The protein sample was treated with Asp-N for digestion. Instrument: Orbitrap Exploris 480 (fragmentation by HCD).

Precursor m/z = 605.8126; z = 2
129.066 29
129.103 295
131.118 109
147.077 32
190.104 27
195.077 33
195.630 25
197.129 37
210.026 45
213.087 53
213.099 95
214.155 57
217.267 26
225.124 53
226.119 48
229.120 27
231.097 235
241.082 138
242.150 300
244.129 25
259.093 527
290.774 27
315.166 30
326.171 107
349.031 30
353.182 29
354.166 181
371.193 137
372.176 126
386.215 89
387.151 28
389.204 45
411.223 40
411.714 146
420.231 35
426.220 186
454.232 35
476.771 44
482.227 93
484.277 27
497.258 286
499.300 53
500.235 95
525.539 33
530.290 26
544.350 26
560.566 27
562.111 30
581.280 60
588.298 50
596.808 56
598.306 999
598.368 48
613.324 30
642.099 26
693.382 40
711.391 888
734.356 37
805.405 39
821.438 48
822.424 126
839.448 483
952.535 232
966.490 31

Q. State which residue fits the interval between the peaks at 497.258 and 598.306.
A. The residue mass of threonine (T) is 101.048, which matches the gap of 101.048.

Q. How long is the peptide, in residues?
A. Length: 11 residues.

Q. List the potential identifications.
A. EELQITAGRHG (99%)

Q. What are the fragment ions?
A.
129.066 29 AG internal
129.103 295 unassigned
131.118 109 unassigned
147.077 32 unassigned
190.104 27 unassigned
195.077 33 unassigned
195.630 25 unassigned
197.129 37 unassigned
210.026 45 unassigned
213.087 53 unassigned
213.099 95 y2
214.155 57 LQ-28 internal
217.267 26 unassigned
225.124 53 unassigned
226.119 48 unassigned
229.120 27 unassigned
231.097 235 a2
241.082 138 b2-18
242.150 300 LQ internal
244.129 25 unassigned
259.093 527 b2
290.774 27 unassigned
315.166 30 unassigned
326.171 107 unassigned
349.031 30 unassigned
353.182 29 ELQ-18 internal
354.166 181 b3-18
371.193 137 ELQ internal
372.176 126 b3
386.215 89 TAGR internal
387.151 28 unassigned
389.204 45 unassigned
411.223 40 y8-18^2
411.714 146 y8-17^2
420.231 35 y8^2
426.220 186 y4
454.232 35 unassigned
476.771 44 y9^2
482.227 93 b4-18
484.277 27 ELQI internal
497.258 286 y5
499.300 53 unassigned
500.235 95 b4
525.539 33 unassigned
530.290 26 unassigned
544.350 26 unassigned
560.566 27 unassigned
562.111 30 unassigned
581.280 60 y6-17
588.298 50 unassigned
596.808 56 parent-18^2
598.306 999 y6
598.368 48 unassigned
613.324 30 b5
642.099 26 unassigned
693.382 40 y7-18
711.391 888 y7
734.356 37 unassigned
805.405 39 unassigned
821.438 48 y8-18
822.424 126 y8-17
839.448 483 y8
952.535 232 y9
966.490 31 unassigned

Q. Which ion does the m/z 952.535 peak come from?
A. The m/z 952.535 peak is y9, meaning the last 9 residues (LQITAGRHG), charge 1+.